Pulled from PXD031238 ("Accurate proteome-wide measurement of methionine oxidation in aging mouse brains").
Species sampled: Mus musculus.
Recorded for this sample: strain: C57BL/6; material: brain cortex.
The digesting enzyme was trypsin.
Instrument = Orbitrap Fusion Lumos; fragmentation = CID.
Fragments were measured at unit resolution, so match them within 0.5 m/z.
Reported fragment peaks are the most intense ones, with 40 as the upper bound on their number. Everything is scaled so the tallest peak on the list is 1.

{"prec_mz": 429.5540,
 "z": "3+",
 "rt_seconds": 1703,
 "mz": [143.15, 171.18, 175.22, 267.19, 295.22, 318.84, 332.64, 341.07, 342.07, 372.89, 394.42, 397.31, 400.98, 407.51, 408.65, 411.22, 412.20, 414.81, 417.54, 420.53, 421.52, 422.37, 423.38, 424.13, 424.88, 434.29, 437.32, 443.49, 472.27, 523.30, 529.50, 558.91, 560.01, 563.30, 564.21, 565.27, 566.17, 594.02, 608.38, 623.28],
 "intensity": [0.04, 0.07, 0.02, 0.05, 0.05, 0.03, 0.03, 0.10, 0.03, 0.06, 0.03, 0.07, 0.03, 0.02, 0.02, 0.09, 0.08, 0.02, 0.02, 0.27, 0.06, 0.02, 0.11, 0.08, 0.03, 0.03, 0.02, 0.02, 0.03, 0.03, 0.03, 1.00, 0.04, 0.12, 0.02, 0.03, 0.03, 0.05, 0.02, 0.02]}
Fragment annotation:
175.22 y1
437.32 y3
623.28 y5
523.30 y9(2+)
558.91 y10(2+)
608.38 y11(2+)
171.18 b2
565.27 b6
295.22 b4-H2O
143.15 a2
First choice: AVAAHDVGEYVR, 0.99
Modified residues: none | Chemical formula: C56H87N17O18 | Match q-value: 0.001 | Protein: V-type proton ATPase subunit H (Atp6v1h, Q8BVE3) | Position in protein: 408-419 | Organism: Mus musculus | Cleavage: one end was not made by the enzyme